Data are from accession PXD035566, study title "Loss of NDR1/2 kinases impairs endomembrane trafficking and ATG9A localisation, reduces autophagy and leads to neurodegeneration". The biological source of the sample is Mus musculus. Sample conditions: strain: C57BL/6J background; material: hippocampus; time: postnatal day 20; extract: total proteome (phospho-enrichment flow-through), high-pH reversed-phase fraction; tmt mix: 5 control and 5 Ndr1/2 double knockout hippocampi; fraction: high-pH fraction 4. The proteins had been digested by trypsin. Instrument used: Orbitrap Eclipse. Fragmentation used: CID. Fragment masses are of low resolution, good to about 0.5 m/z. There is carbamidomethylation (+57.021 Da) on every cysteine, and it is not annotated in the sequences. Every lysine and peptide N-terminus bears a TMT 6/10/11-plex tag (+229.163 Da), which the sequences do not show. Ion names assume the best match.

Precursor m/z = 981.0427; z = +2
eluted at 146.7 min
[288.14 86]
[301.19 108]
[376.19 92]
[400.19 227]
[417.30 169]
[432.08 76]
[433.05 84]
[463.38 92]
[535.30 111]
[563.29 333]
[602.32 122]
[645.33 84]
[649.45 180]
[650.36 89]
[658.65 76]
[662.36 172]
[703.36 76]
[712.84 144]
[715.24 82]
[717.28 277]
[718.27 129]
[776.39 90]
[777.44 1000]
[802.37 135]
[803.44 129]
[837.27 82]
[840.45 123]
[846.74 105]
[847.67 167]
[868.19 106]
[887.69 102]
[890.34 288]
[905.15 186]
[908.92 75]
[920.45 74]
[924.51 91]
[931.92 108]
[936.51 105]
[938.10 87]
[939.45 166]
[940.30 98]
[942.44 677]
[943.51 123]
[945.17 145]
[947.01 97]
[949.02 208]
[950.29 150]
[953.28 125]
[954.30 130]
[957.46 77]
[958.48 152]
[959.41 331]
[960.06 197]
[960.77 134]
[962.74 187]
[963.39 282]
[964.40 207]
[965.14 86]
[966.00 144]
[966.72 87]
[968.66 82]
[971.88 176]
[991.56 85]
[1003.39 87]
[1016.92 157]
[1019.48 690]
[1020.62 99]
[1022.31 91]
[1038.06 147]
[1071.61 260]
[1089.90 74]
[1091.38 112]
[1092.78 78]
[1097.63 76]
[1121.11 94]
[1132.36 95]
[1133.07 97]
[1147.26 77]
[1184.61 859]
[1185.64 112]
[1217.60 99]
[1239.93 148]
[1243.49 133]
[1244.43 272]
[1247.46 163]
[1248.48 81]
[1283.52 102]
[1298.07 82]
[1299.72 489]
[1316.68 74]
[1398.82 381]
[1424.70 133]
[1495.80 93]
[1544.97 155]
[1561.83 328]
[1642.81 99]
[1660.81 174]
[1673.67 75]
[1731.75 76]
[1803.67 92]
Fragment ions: nothing assigned
Likeliest peptide: not identified
Precursor neutral mass: 1960.071 Da